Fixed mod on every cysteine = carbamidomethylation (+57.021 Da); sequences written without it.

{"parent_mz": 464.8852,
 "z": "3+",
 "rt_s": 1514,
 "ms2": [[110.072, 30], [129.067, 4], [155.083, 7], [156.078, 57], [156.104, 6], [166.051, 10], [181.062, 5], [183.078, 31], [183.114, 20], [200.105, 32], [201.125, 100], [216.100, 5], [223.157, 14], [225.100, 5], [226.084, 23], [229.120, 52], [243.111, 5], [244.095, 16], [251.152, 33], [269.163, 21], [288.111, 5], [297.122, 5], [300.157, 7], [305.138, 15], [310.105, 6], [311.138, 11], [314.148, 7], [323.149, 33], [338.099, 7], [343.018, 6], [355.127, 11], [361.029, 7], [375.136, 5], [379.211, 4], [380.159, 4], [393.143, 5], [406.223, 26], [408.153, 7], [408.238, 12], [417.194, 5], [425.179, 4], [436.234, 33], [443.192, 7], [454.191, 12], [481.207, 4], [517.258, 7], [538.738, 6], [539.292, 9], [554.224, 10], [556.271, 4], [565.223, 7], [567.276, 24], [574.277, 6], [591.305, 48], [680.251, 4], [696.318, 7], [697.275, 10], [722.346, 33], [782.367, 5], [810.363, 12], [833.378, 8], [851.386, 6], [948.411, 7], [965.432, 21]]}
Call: VEAQNEMGQHIH
Reliability: 99%
Mods: none
Formula: C57H89N19O20S
Calculated mass: 1391.6252 Da
Precursor error: +6.1 ppm
Share of listed intensity explained: 68%
From protein: Tumor protein p53-inducible nuclear protein 1 (TP53INP1, Q96A56)
Location: 159-170
Organism: Homo sapiens
Matched peaks:
mz,ion
110.072,imm(H)
156.078,y1
200.105,AQ internal
201.125,a2
216.100,NE-CO internal
226.084,NE-H2O internal
229.120,b2
243.111,QN internal
244.095,NE internal
251.152,y2-H2O
269.163,y2
300.157,b3
314.148,AQN internal
323.149,GQH internal
375.136,NEM internal
379.211,QHI internal
406.223,y3
417.194,y7-H2O++
436.234,GQHI internal
443.192,EAQN internal
454.191,MGQH internal
517.258,y4-NH3
538.738,y9-NH3++
574.277,y5-NH3
591.305,y5
722.346,y6
833.378,y7-H2O
851.386,y7
948.411,y8-NH3
965.432,y8

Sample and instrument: The sample was prepared from Homo sapiens. Fragmentation method: HCD.